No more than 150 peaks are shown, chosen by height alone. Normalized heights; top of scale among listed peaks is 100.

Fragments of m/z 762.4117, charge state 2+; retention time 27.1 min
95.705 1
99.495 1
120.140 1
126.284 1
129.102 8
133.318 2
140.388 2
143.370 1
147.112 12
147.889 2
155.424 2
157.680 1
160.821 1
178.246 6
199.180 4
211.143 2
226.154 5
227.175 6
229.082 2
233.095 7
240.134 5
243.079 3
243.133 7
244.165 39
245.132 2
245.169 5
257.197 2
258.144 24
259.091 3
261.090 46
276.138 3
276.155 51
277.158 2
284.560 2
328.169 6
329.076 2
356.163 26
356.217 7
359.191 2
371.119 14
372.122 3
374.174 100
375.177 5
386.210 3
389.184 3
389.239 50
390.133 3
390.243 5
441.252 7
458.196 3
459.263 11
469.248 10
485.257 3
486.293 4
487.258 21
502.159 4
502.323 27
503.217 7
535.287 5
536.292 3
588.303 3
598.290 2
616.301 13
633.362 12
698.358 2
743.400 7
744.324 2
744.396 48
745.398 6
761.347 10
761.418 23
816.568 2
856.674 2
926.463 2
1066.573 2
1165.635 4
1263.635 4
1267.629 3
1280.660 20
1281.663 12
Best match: KKNNLYTGFVDPK
Estimated confidence: near certain
PTMs: none | Chemical formula: C70H110N18O20 | Theoretical neutral mass: 1522.8144 Da | Explained intensity: 23% | Bond coverage: 7 of 12
Assignments: b6-NH3 744.396; y2 244.165; b11 1280.660; b11 M+1 1281.663; y1 147.112; y1-H2O 129.102; b6-NH3 M+1 745.398; y2-H2O 226.154; y2 M+1 245.169; b11-NH3 1263.635; b10 1165.635; y11 1267.629; y5-NH3 588.303; y3 359.191; y12 2+ 698.358; y8 926.463; b9 1066.573; b2 257.197

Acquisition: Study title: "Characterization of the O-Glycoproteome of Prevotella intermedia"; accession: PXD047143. Sample source (organism): Prevotella intermedia ATCC 25611 = DSM 20706. Sample details: strain: ATCC 25611. Peptides were generated by digestion with trypsin. The mass spectrometer was Orbitrap Fusion Lumos.